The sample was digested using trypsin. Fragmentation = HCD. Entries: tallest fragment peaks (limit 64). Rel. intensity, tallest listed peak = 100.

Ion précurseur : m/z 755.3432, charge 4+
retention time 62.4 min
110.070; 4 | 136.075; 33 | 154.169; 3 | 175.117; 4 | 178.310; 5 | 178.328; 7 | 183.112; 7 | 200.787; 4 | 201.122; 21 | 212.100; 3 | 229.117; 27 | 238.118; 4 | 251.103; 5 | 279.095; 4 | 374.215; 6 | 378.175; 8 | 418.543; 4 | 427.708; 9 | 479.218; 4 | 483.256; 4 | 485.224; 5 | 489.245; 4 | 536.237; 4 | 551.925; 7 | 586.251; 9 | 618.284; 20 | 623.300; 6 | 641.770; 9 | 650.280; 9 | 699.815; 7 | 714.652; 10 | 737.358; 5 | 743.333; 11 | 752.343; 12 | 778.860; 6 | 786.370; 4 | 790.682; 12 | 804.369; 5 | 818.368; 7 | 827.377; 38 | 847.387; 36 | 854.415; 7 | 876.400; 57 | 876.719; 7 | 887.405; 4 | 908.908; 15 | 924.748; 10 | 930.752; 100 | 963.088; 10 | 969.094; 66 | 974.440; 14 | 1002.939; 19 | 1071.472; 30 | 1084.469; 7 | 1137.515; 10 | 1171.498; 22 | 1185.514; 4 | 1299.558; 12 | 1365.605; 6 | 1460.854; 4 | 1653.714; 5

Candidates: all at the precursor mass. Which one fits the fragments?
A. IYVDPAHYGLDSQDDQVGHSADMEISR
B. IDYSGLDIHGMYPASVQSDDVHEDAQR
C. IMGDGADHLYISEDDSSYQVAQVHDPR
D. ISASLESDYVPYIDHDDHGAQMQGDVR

Best fit: B
How many b and y ions match? 2 for A, 34 for B, 2 for C and 5 for D.

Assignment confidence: 99%
Fragment ions: {"imm H": 110.070, "imm Y": 136.075, "y1": 175.117, "a2": 201.122, "b2": 229.117, "YS internal": 251.103, "y3": 374.215, "y6++": 378.175, "y7++": 427.708, "b4": 479.218, "PASVQ internal": 483.256, "y8++": 485.224, "y4": 489.245, "b5": 536.237, "y15+++": 551.925, "y10++": 586.251, "y5": 618.284, "y11-NH3++": 641.770, "y11++": 650.280, "y12++": 699.815, "y19+++": 714.652, "y13++": 743.333, "y20+++": 752.343, "y14++": 778.860, "y21+++": 790.682, "y15-H2O++": 818.368, "y15++": 827.377, "y23+++": 847.387, "y7": 854.415, "y24+++": 876.400, "y16++": 908.908, "y25+++": 930.752, "y26+++": 969.094, "y17++": 974.440, "y18++": 1002.939, "y19++": 1071.472, "y9": 1084.469, "y10": 1171.498, "y21++": 1185.514, "y11": 1299.558, "b12": 1365.605}